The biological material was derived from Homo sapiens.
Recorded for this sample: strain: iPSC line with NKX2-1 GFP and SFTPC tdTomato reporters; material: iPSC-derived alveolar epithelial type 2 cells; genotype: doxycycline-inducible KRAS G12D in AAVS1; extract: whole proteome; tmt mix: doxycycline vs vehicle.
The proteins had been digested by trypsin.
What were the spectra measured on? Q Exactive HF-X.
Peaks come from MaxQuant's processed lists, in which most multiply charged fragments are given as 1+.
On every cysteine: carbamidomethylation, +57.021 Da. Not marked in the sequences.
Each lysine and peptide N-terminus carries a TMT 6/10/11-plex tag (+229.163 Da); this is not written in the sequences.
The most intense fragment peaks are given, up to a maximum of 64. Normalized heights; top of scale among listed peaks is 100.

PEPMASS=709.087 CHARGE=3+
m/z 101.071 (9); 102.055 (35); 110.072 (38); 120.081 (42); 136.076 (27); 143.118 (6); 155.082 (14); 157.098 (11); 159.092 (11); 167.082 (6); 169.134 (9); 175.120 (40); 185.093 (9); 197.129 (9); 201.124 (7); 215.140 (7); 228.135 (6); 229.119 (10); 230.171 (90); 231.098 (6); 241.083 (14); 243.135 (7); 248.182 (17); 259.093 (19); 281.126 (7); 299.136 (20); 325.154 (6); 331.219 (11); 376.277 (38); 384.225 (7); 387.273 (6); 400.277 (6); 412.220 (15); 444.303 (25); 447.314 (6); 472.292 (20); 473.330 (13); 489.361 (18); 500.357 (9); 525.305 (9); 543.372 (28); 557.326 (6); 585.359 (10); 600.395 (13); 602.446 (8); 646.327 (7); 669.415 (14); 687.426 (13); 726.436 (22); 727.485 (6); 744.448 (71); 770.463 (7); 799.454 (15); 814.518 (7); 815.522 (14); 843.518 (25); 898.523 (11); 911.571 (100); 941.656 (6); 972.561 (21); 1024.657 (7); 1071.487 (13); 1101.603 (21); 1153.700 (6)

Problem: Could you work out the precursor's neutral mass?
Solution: 2124.239 Da = 3 × (m/z − 1.00728).

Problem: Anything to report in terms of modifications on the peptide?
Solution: None.

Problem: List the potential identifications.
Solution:
1. TLVGSGVEELPSNILLVR, probability 99%

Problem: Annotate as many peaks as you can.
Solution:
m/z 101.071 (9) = ?; 102.055 (35) = imm. E; 110.072 (38) = ?; 120.081 (42) = ?; 136.076 (27) = ?; 143.118 (6) = ?; 155.082 (14) = ?; 157.098 (11) = int VG; 159.092 (11) = ?; 167.082 (6) = int PS-H2O; 169.134 (9) = ?; 175.120 (40) = y1; 185.093 (9) = int PS; 197.129 (9) = ?; 201.124 (7) = int VE-CO; 215.140 (7) = int EL-CO; 228.135 (6) = int NI; 229.119 (10) = int VE; 230.171 (90) = cleaved tag; 231.098 (6) = int EE-CO; 241.083 (14) = int EE-H2O; 243.135 (7) = int EL; 248.182 (17) = ?; 259.093 (19) = int EE; 281.126 (7) = int PSN-H2O; 299.136 (20) = int PSN; 325.154 (6) = ?; 331.219 (11) = b1; 376.277 (38) = ?; 384.225 (7) = ?; 387.273 (6) = y3; 400.277 (6) = ?; 412.220 (15) = int LPSN; 444.303 (25) = b2; 447.314 (6) = ?; 472.292 (20) = ?; 473.330 (13) = ?; 489.361 (18) = ?; 500.357 (9) = y4; 525.305 (9) = int PSNIL; 543.372 (28) = b3; 557.326 (6) = ?; 585.359 (10) = ?; 600.395 (13) = b4; 602.446 (8) = ?; 646.327 (7) = ?; 669.415 (14) = b5-H2O; 687.426 (13) = b5; 726.436 (22) = b6-H2O; 727.485 (6) = y6; 744.448 (71) = b6; 770.463 (7) = ?; 799.454 (15) = ?; 814.518 (7) = y7; 815.522 (14) = a7; 843.518 (25) = b7; 898.523 (11) = ?; 911.571 (100) = y8; 941.656 (6) = ?; 972.561 (21) = b8; 1024.657 (7) = y9; 1071.487 (13) = ?; 1101.603 (21) = b9; 1153.700 (6) = y10

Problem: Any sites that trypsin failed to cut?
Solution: No missed sites.